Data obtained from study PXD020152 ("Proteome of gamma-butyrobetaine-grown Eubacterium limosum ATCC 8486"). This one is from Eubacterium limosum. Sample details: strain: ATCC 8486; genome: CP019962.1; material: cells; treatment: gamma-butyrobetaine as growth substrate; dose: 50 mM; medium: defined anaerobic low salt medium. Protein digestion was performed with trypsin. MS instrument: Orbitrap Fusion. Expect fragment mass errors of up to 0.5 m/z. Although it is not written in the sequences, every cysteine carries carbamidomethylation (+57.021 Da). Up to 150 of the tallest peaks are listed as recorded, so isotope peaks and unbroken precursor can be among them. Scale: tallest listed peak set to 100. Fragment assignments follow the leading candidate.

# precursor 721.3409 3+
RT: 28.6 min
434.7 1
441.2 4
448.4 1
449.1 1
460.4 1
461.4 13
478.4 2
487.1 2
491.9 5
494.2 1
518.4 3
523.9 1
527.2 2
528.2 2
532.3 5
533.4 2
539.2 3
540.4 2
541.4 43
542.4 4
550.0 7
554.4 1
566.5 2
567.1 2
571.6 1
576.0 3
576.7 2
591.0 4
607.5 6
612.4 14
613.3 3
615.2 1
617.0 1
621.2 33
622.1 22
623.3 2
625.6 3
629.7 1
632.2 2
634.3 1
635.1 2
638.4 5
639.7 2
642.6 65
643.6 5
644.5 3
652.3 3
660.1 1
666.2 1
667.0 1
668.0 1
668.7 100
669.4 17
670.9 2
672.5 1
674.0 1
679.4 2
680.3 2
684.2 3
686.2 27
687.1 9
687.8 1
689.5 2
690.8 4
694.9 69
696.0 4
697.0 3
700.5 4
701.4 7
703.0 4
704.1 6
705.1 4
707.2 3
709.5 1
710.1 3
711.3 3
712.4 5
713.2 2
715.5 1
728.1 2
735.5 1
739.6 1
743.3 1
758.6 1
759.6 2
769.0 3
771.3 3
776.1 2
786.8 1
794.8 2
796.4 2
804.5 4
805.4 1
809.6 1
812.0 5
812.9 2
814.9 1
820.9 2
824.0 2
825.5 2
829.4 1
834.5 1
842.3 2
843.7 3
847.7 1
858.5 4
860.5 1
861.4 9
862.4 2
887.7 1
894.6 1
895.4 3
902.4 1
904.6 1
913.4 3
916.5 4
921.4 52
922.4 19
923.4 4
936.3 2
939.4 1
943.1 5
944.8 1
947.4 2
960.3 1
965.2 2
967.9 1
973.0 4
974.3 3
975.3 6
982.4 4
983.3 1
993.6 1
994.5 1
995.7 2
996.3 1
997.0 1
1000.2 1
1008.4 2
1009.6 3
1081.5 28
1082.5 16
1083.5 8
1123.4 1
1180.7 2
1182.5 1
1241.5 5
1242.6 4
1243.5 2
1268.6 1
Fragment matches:
* 441.2 = y3
* 461.4 = y8 2+
* 539.2 = b5
* 541.4 = y9 2+ or b10 2+
* 612.4 = b11-H2O 2+
* 621.2 = b11 2+
* 796.4 = b7
* 861.4 = b16 2+
* 895.4 = b8
* 921.4 = y8
* 922.4 = y8 isotope
* 982.4 = b9
* 983.3 = b9 isotope
* 1081.5 = y9 or b10
* 1180.7 = y10
* 1241.5 = b11
* 1242.6 = b11 isotope
Leading candidate: GCLAHPCVSVCPVNAVYMK
How sure: almost certain
Calculated mass: 2160.9941 Da | Precursor error: +3.1 ppm | Share of listed intensity explained: 28% | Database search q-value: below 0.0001 | Observed mass: 2161.001 Da | Order taken from the database: G1-H5, P6-C7, V10-C11, P12-V16, Y17-K19